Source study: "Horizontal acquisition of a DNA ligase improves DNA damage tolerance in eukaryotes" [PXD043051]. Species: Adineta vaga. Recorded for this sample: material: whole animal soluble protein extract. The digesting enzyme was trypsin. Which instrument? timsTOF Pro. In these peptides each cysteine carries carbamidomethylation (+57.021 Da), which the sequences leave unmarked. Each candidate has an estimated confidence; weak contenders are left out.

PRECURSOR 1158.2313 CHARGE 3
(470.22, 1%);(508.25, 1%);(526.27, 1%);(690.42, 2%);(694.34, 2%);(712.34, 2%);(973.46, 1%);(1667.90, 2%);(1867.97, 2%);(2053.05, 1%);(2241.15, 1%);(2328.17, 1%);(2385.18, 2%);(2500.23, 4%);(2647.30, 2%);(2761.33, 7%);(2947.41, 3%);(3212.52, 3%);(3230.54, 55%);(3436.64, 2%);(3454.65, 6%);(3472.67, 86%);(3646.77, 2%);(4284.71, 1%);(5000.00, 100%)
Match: ELPWWNFDGSSTGQAEGSNSDIYLKPVAIYK (prob. 0.90)
Monoisotopic mass: 3471.6623 Da
Error: +2.8 ppm
Bond coverage: 12 of 30
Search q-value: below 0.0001
From protein: Glutamine synthetase (EDS130_LOCUS7367, A0A813W409)
Assigned peaks: 470.22 [int. PWW], 508.25 [b4-18], 526.27 [b4], 690.42 [y6], 694.34 [b5-18], 712.34 [b5], 973.46 [b7], 1667.90 [y15], 1867.97 [y17], 2053.05 [y19], 2241.15 [y21], 2328.17 [y22], 2385.18 [y23], 2500.23 [y24], 2647.30 [y25], 2761.33 [y26], 2947.41 [y27], 3212.52 [y29-18], 3230.54 [y29], 3472.67 [prec]